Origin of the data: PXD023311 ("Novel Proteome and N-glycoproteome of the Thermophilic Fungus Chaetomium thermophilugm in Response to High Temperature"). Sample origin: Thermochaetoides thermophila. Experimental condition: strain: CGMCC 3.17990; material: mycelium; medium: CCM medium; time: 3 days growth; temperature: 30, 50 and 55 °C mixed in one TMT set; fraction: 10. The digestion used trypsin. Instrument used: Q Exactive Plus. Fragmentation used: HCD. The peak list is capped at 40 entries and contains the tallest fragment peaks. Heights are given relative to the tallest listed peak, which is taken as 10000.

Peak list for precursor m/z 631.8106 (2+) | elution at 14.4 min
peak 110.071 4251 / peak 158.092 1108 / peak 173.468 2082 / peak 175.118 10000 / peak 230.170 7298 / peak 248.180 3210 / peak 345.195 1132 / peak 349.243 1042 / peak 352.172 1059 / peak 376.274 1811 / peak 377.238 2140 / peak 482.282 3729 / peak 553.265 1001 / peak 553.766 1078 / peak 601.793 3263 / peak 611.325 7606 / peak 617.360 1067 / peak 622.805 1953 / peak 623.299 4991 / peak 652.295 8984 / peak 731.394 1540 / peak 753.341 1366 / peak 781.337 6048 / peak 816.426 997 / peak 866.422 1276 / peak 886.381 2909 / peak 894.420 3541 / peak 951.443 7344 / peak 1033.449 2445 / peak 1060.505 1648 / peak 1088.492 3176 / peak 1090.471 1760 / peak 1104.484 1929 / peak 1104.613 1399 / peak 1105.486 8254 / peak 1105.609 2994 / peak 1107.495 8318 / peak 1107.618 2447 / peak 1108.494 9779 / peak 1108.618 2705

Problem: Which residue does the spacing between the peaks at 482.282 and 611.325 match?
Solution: The match is glutamate (E): gap 129.043, residue mass 129.043.

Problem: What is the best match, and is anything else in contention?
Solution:
  (tmt)-FC(cam)DELGHR, probability 99%

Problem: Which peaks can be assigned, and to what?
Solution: 110.071 [imm. H] | 158.092 [y1-NH3] | 175.118 [y1] | 230.170 [tag ion] | 349.243 [a1] | 352.172 [y3-NH3] | 377.238 [b1] | 482.282 [y4] | 611.325 [y5] | 622.805 [precursor-H2O(2+)] | 623.299 [precursor-NH3(2+)] | 652.295 [b3] | 753.341 [a4] | 781.337 [b4] | 866.422 [a5] | 886.381 [y7] | 894.420 [b5] | 951.443 [b6] | 1060.505 [a7] | 1088.492 [b7]

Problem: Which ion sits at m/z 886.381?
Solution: That's y7 at m/z 886.381, in other words the last 7 residues (CDELGHR), charge 1+.

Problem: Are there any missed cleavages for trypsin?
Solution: No missed cleavages.

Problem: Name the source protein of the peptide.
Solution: fumarate reductase (NADH) (CTHT_0054940, G0SBV6, Chaetomium thermophilum), residues 286 to 293.

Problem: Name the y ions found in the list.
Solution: y1, y4, y5 and y7.